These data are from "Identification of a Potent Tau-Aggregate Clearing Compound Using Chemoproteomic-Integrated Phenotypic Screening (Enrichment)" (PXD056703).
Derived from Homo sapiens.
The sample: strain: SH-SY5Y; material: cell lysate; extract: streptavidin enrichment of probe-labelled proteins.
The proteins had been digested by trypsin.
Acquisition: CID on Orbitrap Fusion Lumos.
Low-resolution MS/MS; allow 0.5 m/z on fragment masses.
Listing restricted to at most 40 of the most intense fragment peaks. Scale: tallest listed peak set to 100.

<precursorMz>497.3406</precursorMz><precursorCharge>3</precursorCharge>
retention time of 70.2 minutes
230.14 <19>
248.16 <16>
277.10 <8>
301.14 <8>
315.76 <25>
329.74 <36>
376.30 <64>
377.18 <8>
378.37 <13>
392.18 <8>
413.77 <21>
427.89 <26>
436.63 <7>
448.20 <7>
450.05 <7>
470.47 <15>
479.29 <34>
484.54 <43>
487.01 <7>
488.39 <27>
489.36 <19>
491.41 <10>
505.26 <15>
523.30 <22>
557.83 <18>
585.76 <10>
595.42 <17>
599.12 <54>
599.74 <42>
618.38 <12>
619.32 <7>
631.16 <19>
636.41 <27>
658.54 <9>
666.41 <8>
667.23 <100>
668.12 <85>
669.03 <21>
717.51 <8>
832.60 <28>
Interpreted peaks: y1 (376.30) | y2 (523.30) | y3 (636.41) | y5 (832.60) | y6++ (595.42) | b1 (301.14) | b2 (658.54) | b2++ (329.74) | b3++ (378.37) | b4++ (427.89) | b5++ (484.54) | b6++ (557.83) | y2-H2O (505.26) | y3-H2O (618.38) | precursor-H2O+++ (491.41) | y1 isotope (377.18)
Best hit: [TMT6plex]-AK[TMT6plex]PVIFK[TMT6plex]
Conf.: very strong
Mods: a TMT 6/10/11-plex tag on the N-terminus, a TMT 6/10/11-plex tag on K2 and a TMT 6/10/11-plex tag on K7; Monoisotopic mass: 1489.0001 Da; Explained intensity: 38%; Bond coverage: 6 of 6; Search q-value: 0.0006; From protein: Protein GREB1 (GREB1, Q4ZG55); Observed mass: 1489.000 Da; Stretches of unproven order: none